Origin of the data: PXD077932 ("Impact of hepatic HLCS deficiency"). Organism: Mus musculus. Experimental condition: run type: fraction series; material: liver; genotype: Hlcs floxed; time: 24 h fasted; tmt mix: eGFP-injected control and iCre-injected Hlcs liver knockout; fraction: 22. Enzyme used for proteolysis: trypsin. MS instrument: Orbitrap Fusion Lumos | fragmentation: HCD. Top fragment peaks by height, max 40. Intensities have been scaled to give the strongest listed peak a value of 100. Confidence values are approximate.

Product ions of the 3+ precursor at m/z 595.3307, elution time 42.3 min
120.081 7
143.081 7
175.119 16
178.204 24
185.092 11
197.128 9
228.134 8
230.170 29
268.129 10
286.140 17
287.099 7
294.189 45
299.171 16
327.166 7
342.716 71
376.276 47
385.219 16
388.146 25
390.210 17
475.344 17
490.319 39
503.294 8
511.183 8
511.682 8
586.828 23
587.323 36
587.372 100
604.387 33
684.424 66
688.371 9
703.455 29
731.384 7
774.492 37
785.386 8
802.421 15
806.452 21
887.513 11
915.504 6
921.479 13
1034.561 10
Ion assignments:
y1 +K(+229.16)	376.276
y2 +N	490.319
y3 +P	587.372
y3^2	294.189
y4 +P	684.424
y4^2	342.716
b2 +AA	143.081
b4 +VG	299.171
b9	785.386
internal-AVG	228.134
internal-GND	287.099
internal-TGND	388.146
whole tag	230.170
Proposed peptide: AAVGVTGNDITTPPNK(+229.16) - 90%
Mods: a TMT 6/10/11-plex tag on K16; Theoretical neutral mass: 1782.9679 Da; Backbone bonds with an ion: 7 of 15; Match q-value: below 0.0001; Organism: Mus musculus; Measured neutral mass: 1782.970 Da